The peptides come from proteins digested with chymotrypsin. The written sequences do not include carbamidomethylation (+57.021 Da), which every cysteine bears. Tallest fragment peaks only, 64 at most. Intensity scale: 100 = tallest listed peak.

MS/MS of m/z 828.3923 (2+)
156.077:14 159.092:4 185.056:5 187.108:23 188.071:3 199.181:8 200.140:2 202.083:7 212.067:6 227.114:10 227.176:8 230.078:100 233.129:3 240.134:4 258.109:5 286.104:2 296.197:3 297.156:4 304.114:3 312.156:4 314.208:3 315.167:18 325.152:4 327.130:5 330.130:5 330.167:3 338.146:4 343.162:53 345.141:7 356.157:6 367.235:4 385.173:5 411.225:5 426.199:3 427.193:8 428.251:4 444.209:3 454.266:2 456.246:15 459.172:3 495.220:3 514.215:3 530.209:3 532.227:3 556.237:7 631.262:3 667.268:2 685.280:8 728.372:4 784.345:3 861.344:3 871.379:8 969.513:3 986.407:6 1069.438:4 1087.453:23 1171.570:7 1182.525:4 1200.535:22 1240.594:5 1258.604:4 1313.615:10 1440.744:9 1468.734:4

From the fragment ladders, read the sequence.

The neutral mass calculated from the precursor m/z 828.3923 and charge 2+ is 1654.770 Da.

y fragments, read from the C-terminus, starting with one water and one proton (19.018):
y1 156.077: +137.059 = H
y2 227.114: +71.037 = A
y3 356.157: +129.043 = E
y4 427.193: +71.036 = A
y5 556.237: +129.044 = E
y6 685.280: +129.043 = E
y7 784.345: +99.065 = V
y8 871.379: +87.034 = S
y9 986.407: +115.028 = D
y10 1087.453: +101.046 = T
y11 1200.535: +113.082 = L/I
y12 1313.615: +113.080 = L/I
Delta (MH+ - last y): 342.16 = a mass that would fit R + W

b fragments, read from the N-terminus, starting with one proton (1.007):
b2 230.078: +229.071 = a mass that would fit D + N
b3 343.162: +113.084 = L/I
b4 456.246: +113.084 = L/I

Sequence with mass gaps: <gap 229.071>LLLTDSVEEAEAH. L stands for leucine or isoleucine, which have the same mass.

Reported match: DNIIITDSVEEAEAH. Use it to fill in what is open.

Gap 229.071 -> DN (229.070)
The peptide's calculated mass is 1654.769 Da.

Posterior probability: 99%
Marked peaks: 156.077 y1, 187.108 int(SV), 199.181 int(II-CO), 202.083 a2, 212.067 b2-H2O, 227.114 y2, 227.176 int(II), 230.078 b2, 286.104 int(TDS-H2O), 304.114 int(TDS), 312.156 int(ITD-H2O), 315.167 a3, 325.152 b3-H2O, 330.130 int(EEA), 330.167 int(ITD), 338.146 y3-H2O, 343.162 b3, 356.157 y3, 427.193 y4, 428.251 a4, 456.246 b4, 459.172 int(EEAE), 556.237 y5, 667.268 y6-H2O, 685.280 y6, 784.345 y7, 871.379 y8, 986.407 y9, 1069.438 y10-H2O, 1087.453 y10, 1182.525 y11-H2O, 1200.535 y11, 1313.615 y12